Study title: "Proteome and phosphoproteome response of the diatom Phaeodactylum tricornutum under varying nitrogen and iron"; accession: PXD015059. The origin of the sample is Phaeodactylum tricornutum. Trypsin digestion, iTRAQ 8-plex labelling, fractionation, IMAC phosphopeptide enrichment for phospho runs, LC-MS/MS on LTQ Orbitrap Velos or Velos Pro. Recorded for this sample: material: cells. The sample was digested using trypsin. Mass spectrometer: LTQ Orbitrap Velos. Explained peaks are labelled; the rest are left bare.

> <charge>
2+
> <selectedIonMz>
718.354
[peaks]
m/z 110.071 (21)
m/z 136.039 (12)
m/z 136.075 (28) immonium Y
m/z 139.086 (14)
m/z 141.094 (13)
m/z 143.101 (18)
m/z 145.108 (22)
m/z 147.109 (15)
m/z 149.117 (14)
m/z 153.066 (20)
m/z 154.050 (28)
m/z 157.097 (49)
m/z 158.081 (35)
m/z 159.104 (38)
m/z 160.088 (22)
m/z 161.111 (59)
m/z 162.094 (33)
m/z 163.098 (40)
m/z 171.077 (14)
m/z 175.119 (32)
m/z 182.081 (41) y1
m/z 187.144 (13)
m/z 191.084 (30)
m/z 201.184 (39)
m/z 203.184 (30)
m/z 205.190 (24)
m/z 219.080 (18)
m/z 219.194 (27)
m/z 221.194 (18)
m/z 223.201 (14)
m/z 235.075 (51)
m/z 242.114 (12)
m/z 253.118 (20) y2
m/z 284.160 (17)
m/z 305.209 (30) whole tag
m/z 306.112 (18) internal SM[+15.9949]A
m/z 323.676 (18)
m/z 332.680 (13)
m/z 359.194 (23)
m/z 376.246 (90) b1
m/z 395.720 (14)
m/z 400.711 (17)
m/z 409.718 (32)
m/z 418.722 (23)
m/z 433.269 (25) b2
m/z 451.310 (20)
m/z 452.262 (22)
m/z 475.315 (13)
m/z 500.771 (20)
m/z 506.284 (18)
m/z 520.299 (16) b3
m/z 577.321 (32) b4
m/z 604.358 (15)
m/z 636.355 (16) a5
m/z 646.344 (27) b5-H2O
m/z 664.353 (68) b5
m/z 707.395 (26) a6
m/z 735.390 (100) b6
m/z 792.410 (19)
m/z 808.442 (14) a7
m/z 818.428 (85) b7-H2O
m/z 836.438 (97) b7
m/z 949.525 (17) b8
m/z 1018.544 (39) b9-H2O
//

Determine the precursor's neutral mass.
1434.693 Da, from (m/z − 1.00728) × 2.

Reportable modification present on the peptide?
Yes, the following: an iTRAQ 8-plex tag on the N-terminus and oxidation on M10.

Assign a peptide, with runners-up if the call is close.
[+304.2054]-AGSGSATLSM[+15.9949]AY
Confidence: secure, 99%